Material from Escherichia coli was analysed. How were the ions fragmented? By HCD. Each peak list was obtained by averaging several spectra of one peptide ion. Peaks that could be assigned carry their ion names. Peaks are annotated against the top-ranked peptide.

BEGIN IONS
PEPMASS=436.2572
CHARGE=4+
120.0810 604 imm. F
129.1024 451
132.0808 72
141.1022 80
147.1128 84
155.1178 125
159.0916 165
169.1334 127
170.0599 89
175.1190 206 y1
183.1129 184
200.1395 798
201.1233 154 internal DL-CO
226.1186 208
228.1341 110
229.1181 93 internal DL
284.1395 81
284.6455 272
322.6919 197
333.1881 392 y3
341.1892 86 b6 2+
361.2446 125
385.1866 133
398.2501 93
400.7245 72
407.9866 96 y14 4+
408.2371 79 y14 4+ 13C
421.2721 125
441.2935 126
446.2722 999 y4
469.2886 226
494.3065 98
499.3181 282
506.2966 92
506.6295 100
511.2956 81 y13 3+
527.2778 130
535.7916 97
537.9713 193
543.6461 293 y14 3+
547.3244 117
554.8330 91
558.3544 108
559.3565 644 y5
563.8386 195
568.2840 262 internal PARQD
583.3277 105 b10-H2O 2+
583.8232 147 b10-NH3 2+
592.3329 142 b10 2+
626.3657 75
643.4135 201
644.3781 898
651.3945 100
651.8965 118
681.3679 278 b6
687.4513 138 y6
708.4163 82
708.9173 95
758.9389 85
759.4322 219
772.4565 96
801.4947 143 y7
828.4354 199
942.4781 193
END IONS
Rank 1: LPARQDLFNKLLASR
Estimated probability: 99%
Close rivals: none close
Mods: none | Molecular formula: C78H132N24O21 | Calculated mass: 1740.9999 Da | Explained intensity: 39% | Backbone bonds with an ion: 9 of 14 | Protein: Glycerol-3-phosphate acyltransferase (plsB, P0A7A7) | Residues: 210-224 | Taxon: Escherichia coli | Residues the ladder does not order: A3-D6, L7-F8, A13-S14